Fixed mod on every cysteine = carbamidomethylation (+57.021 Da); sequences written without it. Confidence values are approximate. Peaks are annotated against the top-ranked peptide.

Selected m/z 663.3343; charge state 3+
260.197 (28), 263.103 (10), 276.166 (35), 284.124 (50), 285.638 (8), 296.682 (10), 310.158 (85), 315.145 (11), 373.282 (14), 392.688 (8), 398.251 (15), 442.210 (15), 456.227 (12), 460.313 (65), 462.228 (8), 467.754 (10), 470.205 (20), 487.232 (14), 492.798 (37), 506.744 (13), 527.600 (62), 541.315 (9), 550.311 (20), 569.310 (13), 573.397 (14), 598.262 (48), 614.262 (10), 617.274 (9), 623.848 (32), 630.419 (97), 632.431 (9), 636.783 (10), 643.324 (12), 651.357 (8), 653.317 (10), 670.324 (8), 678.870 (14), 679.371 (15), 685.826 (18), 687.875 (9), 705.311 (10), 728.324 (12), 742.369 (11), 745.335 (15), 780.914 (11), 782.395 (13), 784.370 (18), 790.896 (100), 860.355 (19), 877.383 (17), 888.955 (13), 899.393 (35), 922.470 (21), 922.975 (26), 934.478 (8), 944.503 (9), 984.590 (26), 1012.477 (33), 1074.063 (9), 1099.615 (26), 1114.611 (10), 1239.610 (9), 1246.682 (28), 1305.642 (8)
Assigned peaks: 260.197 [y2 +IK]; 373.282 [y3 +L]; 460.313 [y4 +S]; 573.397 [y5 +I]; 630.419 [y6 +G]; 984.590 [y7 +K[+226.0776]]; 492.798 [y7++]; 1099.615 [y8 +D]; 550.311 [y8++]; 1246.682 [y9 +F]; 623.848 [y9++]; 687.875 [y10++ +Q]; 780.914 [y11++ +W]; 922.470 [y14++ +PAD]; 614.262 [b6]; 678.870 [y10-H2O++]; 284.124 [internal PAD]; 470.205 [internal PADW]; 598.262 [internal PADWQ]; 617.274 [internal FDK[+226.0776]]; 745.335 [internal QFDK[+226.0776]]; 679.371 [y10-H2O++ 13C]; 922.975 [y14++ 13C]
Candidate: GSPADWQFDK[+226.0776]GISLIK
Posterior probability: 0.90
Mods: biotinylation on K10
Formula: C91H138N22O26S
Monoisotopic mass: 1986.9873 Da
Precursor mass error: -3.1 ppm
Bonds covered: 11 of 15
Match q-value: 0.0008
Protein match: Immunity MXAN-0049 protein domain-containing protein (MXAN_0046, Q1DG94)
Organism: Myxococcus xanthus

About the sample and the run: The sample under study is from Myxococcus xanthus. Recorded for this sample: material: cells; treatment: biotin 100 µM and cephalexin 35 µg/ml; time: 4 h; medium: 1% CTT liquid medium; extract: streptavidin enrichment of biotinylated proteins, on-bead tryptic digest. Protein digestion was performed with trypsin. Spectra were recorded on Orbitrap Exploris 480 using HCD fragmentation.